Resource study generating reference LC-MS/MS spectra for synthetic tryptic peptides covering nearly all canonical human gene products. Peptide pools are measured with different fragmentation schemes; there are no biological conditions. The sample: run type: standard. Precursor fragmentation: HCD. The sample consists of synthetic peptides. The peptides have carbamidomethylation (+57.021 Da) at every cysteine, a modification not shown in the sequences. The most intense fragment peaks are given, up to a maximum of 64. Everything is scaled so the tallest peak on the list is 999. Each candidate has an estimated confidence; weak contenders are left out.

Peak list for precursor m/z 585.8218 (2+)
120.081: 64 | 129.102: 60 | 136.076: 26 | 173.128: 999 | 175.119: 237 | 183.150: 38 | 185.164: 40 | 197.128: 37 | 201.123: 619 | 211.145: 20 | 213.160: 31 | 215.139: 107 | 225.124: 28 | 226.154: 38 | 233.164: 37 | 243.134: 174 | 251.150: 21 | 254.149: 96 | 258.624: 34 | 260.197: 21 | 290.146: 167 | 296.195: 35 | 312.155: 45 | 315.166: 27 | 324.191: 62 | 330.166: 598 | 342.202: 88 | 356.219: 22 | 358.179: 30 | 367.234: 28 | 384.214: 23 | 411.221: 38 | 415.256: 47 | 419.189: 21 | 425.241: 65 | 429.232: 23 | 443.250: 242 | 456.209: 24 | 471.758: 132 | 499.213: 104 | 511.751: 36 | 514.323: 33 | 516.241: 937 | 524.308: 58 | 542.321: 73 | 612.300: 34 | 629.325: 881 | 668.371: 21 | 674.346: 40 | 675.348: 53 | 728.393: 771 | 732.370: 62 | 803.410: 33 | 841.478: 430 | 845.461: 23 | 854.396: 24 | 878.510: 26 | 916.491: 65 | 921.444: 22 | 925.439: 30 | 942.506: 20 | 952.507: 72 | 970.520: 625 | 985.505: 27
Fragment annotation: 175.119 is y1 +R; 290.146 is y2 +D; 419.189 is y3 +E; 516.241 is y4 +P; 629.325 is y5 +L; 315.166 is y5²⁺; 728.393 is y6 +V; 841.478 is y7 +L; 970.520 is y8 +E; 201.123 is b2 +SI; 330.166 is b3 +E; 443.250 is b4 +L; 542.321 is b5 +V; 499.213 is y4-NH3; 612.300 is y5-NH3; 952.507 is y8-H2O; 312.155 is b3-H2O; 425.241 is b4-H2O; 524.308 is b5-H2O; 173.128 is a2; 415.256 is a4; 514.323 is a5; 183.150 is LP-CO internal; 185.164 is LV-CO internal; 211.145 is LP internal; 213.160 is LV internal; 215.139 is IE-CO internal; 225.124 is IE-H2O internal; 243.134 is IE internal; 324.191 is ELV-H2O internal; 342.202 is ELV internal; 356.219 is IEL internal
Top candidate: SIELVLPEDR
Estimated probability: 99%
Alternative assignments: none in contention
Molecular formula: C51H87N13O18
Precursor mass error: -0.1 ppm
Explained intensity: 86%
Neutral mass: 1169.629 Da